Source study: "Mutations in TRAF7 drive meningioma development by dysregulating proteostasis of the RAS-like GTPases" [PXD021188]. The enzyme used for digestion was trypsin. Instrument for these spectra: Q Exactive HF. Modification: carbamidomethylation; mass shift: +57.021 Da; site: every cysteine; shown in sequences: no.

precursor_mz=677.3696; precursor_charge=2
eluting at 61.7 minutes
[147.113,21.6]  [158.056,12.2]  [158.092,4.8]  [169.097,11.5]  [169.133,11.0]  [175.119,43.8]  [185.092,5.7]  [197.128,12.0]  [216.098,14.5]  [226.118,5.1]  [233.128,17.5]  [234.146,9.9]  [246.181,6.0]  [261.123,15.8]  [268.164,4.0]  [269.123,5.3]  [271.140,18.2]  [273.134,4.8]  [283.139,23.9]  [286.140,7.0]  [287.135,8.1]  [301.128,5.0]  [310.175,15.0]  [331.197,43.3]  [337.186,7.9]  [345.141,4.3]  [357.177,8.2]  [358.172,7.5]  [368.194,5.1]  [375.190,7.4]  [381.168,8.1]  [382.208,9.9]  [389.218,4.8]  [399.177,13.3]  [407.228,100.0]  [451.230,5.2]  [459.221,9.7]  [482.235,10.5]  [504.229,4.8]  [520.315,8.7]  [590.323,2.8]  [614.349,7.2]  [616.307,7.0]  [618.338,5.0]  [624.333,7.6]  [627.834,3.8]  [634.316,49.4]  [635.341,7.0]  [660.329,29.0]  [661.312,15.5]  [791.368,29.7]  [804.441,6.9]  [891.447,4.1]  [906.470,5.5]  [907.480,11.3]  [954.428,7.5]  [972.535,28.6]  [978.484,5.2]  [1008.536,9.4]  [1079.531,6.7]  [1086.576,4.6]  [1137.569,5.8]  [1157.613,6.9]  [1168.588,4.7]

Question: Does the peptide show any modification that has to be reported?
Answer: No modification to report.

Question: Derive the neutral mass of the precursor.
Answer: The neutral mass is 1352.725 Da, from (m/z − 1.00728) × 2.

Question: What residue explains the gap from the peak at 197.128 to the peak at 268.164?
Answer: The interval measures 71.036 and matches alanine (A), residue mass 71.037.

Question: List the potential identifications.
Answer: VPANPASVSTVPSK (almost certain)

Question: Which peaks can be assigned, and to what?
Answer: y1 +K at 147.113 | y2 +S at 234.146 | y3 +P at 331.197 | y6 +STV at 618.338 | y8 +SV at 804.441 | y10 +PA at 972.535 | y11 +N at 1086.576 | y12 +A at 1157.613 | y13²⁺ +P at 627.834 | b2 +VP at 197.128 | b3 +A at 268.164 | b4 +N at 382.208 | b10-H2O at 906.470 | a2 at 169.133 | int. PAN at 283.139 | int. PANPA at 451.230

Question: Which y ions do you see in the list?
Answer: y1, y2, y3, y6, y8, y10, y11, y12 and y13.

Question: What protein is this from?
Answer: Mitochondrial antiviral-signaling protein (MAVS, Q7Z434), residues 312 to 325.

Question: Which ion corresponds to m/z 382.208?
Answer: The peak at m/z 382.208 belongs to b4, i.e. the first 4 residues (VPAN), charge 1+.

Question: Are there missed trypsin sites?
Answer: Missed sites: 0.